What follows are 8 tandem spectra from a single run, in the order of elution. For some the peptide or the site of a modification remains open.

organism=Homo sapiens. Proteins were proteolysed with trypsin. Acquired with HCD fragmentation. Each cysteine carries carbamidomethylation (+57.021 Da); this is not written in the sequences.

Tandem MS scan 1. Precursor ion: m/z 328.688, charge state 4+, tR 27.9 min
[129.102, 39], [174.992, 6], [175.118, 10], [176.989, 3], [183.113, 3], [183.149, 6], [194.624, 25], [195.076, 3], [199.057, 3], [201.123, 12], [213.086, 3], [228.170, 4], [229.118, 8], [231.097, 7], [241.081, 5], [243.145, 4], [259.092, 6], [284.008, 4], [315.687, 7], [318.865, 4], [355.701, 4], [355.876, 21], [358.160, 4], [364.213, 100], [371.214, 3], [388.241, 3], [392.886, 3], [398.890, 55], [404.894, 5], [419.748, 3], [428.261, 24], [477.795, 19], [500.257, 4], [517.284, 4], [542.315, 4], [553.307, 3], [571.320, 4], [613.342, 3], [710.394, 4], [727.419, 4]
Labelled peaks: y1 +R at 175.12 | y3 +GR at 388.24 | y3++ at 194.62 | y4 +E at 517.28 | y5++ +L at 315.69 | y6 +P at 727.42 | y6++ at 364.21 | y6+++ at 243.15 | y7++ +K at 428.26 | y8++ +V at 477.80 | y8+++ at 318.87 | y9++ +E at 542.32 | y10+++ +E at 404.89 | b2 +VE at 229.12 | b3 +E at 358.16 | y3-NH3 at 371.21 | y4-NH3 at 500.26 | y5-NH3 at 613.34 | y6-NH3 at 710.39 | y6-NH3++ at 355.70 | y7-NH3++ at 419.75 | a2 at 201.12 | internal-VK at 228.17 | internal-EE-CO at 231.10 | internal-EE-H2O at 241.08 | internal-EE at 259.09 | internal-PLEGR at 553.31
Likeliest peptide: VEEVKPLEGRR
ID confidence: secure
Order taken from the database: G9-R10

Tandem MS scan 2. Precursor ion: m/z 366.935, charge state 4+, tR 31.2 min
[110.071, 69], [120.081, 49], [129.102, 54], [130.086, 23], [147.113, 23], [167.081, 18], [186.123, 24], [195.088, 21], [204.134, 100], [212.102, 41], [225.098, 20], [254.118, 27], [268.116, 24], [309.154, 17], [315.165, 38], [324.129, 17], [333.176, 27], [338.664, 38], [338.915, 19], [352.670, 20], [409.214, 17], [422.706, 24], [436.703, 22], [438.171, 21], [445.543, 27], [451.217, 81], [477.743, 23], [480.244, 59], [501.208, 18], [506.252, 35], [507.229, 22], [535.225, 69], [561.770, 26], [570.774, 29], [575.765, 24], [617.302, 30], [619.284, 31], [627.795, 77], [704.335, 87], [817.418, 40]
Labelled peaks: y1 +K at 147.11 | y2 +G at 204.13 | y3 +Q(+0.98) at 333.18 | y4 +F at 480.24 | y5 +H at 617.30 | y5++ at 309.15 | y6 +S at 704.34 | y6++ at 352.67 | y7 +I at 817.42 | y7++ at 409.21 | y8++ +H at 477.74 | y9++ +G at 506.25 | y10++ +E at 570.77 | y11++ +N at 627.80 | y12+++ +P at 451.22 | y12++++ at 338.66 | y1-H2O at 129.10 | y1-NH3 at 130.09 | y2-H2O at 186.12 | y3-H2O at 315.17 | y10-H2O++ at 561.77 | y11-NH3++ at 619.28 | internal-GH at 195.09 | internal-PN at 212.10 | internal-SH at 225.10 | internal-EGH at 324.13 | internal-NEGH at 438.17 | internal-SHFQ(+0.98) at 501.21 | internal-PNEGH at 535.23 | immonium H at 110.07 | immonium F at 120.08 | y12++++ iso1 at 338.92
Likeliest peptide: IPNEGHISHFQ(+0.98)GK
ID confidence: secure
Order taken from the database: none

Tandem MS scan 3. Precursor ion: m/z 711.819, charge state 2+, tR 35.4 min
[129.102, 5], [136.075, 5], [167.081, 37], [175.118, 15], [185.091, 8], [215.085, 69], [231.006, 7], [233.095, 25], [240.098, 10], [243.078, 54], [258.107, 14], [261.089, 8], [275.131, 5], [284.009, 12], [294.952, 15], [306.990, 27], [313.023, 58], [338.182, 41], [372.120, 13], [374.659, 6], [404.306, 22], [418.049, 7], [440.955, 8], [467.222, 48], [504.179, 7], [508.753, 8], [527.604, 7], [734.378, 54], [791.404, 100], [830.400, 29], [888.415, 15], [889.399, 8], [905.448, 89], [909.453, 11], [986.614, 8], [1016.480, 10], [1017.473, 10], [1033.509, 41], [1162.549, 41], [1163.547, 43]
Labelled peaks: y1 +R at 175.12 | y2 +Y at 338.18 | y3 +E at 467.22 | y6 +PGL at 734.38 | y7 +G at 791.40 | y8 +N at 905.45 | y9 +Q at 1033.51 | y10 +E at 1162.55 | b2 +(+42.01)-SM at 261.09 | y8-NH3 at 888.42 | y9-NH3 at 1016.48 | b2-H2O at 243.08 | b3-H2O at 372.12 | a2 at 233.10 | internal-EQ-H2O at 240.10 | internal-EQ at 258.11 | immonium Y at 136.08 | y10 iso1 at 1163.55
Likeliest peptide: (+42.01)-SMEQNGPGLEYR
ID confidence: secure
Order taken from the database: S1-M2, P7-L9

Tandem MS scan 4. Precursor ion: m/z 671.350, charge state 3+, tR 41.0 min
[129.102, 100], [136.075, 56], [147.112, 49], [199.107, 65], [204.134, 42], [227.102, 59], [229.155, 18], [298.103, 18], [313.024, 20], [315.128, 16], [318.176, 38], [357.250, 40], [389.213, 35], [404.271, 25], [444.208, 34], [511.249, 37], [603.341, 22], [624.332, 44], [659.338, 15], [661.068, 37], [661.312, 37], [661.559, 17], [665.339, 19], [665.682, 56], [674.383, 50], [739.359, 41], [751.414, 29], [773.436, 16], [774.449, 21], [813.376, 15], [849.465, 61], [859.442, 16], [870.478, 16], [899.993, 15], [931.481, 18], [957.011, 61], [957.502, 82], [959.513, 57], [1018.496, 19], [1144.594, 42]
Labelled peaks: y1 +K at 147.11 | y2 +G at 204.13 | y3 +N at 318.18 | y4 +A at 389.21 | y6 +TI at 603.34 | y7 +A at 674.38 | y10 +GEV at 959.51 | y12 +GQ at 1144.59 | y19++ at 957.01 | y1-H2O at 129.10 | b3-H2O at 298.10 | b13-NH3++ at 661.31 | parent-H2O+++ at 665.34 | internal-QGE at 315.13
Likeliest peptide: (+42.01)-GDTPVLDKGQGEVATIANGK
ID confidence: probable
Order taken from the database: D2-K8, G9-Q10, G11-V13, T15-I16

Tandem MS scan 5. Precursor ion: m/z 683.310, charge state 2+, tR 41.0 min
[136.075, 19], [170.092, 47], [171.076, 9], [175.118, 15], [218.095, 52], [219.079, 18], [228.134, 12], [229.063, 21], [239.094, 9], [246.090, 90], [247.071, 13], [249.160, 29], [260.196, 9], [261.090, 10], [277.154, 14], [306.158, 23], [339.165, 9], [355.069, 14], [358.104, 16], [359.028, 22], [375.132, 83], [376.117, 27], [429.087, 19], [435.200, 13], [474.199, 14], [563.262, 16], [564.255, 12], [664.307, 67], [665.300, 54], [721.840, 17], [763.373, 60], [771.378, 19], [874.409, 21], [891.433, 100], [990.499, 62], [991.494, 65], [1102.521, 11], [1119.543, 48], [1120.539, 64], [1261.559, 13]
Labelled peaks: y1 +R at 175.12 | y2 +M at 306.16 | y3 +E at 435.20 | y4 +Q at 563.26 | y5 +T at 664.31 | y6 +V at 763.37 | y7 +Q at 891.43 | y8 +V at 990.50 | y9 +E at 1119.54 | b2 +NM at 246.09 | b3 +E at 375.13 | b4 +V at 474.20 | y7-NH3 at 874.41 | y9-NH3 at 1102.52 | b2-NH3 at 229.06 | b3-NH3 at 358.10 | a2 at 218.10 | internal-VQ at 228.13 | internal-ME at 261.09 | y8 iso1 at 991.49 | y9 iso1 at 1120.54
Likeliest peptide: NMEVQVTQEMR as its M+1 isotope
ID confidence: probable
Order taken from the database: N1-M2

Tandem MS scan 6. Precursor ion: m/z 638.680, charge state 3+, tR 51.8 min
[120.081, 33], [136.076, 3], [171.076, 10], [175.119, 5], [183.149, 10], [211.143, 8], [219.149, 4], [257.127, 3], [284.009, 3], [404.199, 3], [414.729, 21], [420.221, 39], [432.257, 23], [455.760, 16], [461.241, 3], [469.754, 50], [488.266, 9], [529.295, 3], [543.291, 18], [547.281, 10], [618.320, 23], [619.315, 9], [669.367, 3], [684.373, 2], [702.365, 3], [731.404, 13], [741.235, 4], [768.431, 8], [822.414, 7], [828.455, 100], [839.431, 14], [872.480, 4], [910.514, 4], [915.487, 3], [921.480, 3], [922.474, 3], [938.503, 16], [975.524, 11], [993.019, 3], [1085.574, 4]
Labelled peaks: y1 +R at 175.12 | y4 +GTV at 432.26 | y5 +D at 547.28 | y6 +A at 618.32 | y7 +L at 731.40 | y8 +P at 828.46 | y8++ at 414.73 | y9 +F at 975.52 | y9++ at 488.27 | b12++ at 684.37 | b7-H2O at 822.41 | b8-H2O at 921.48 | b8-H2O++ at 461.24 | internal-PL-CO at 183.15 | internal-PL at 211.14 | immonium F at 120.08
Likeliest peptide: (+42.01)-ERPTSLNVFPLADGTVR
ID confidence: probable
Order taken from the database: E1-V8, G14-V16

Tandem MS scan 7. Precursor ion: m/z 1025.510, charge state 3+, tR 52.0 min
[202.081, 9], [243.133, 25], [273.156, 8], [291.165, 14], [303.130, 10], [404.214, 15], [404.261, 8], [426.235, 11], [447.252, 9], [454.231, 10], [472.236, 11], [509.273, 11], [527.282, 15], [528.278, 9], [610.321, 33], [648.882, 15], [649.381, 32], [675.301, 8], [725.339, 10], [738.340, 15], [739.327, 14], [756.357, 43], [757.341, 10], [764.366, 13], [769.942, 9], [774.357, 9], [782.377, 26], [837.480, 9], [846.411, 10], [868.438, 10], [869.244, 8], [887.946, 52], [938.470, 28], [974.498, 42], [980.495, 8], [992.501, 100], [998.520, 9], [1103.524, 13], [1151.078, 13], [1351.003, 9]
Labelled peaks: y3 +GSK at 291.17 | y5 +GV at 447.25 | y6 +Y at 610.32 | y7 +D at 725.34 | y8 +G at 782.38 | y10 +PL at 992.50 | y17++ at 887.95 | y18++ +T at 938.47 | y23++ at 1151.08 | b2 +SN at 202.08 | b3 +T at 303.13 | b7 at 675.30 | b8 +V at 774.36 | y3-H2O at 273.16 | y8-H2O at 764.37 | y10-H2O at 974.50 | y11-NH3 at 1103.52 | b8-H2O at 756.36 | b8-NH3 at 757.34 | internal-SLQP at 426.24 | internal-PTSSV at 472.24 | internal-PSAAVT at 527.28
Likeliest peptide: SNTPTSSVPSAAVTPLN(+0.98)ESLQPLGDYGVGSK
ID confidence: favoured
Not ruled out: SNTPTSSVPSAAVTPLNESLQ(+0.98)PLGDYGVGSK (outside chance)

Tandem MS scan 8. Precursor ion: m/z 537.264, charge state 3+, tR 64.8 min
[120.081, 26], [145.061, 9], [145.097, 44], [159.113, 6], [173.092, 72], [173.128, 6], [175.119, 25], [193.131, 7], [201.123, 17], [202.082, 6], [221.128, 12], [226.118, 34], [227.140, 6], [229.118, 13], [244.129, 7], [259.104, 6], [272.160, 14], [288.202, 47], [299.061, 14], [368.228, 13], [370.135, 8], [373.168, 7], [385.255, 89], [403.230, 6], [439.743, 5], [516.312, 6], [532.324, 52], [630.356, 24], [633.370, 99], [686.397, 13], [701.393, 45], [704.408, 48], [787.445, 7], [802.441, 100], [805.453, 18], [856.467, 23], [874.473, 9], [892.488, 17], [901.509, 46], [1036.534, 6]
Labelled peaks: y1 +R at 175.12 | y2 +L at 288.20 | y3 +P at 385.26 | y3++ at 193.13 | y4 +F at 532.32 | y5 +T at 633.37 | y6 +A at 704.41 | y7 +T at 805.45 | y7++ at 403.23 | y8 +S at 892.49 | y10 +GS at 1036.53 | b2 +GS at 145.06 | b3 +V at 244.13 | b4 +E at 373.17 | y3-NH3 at 368.23 | y6-H2O at 686.40 | y7-H2O at 787.45 | y8-H2O at 874.47 | b3-H2O at 226.12 | internal-VE-CO at 201.12 | internal-SN at 202.08 | internal-VE at 229.12 | internal-SNG at 259.10 | immonium F at 120.08
Likeliest peptide: GSVESNGSSTATFPLR
ID confidence: secure
Order taken from the database: G1-S2, S5-N6, G7-S8
Probably co-isolated: TAVTANLDIR/2 at m/z 537.30, with b2 at 173.09 | b3 at 272.16 | y4 at 516.31 | y5 at 630.36 | y6 at 701.39 | y7 at 802.44 | y8 at 901.51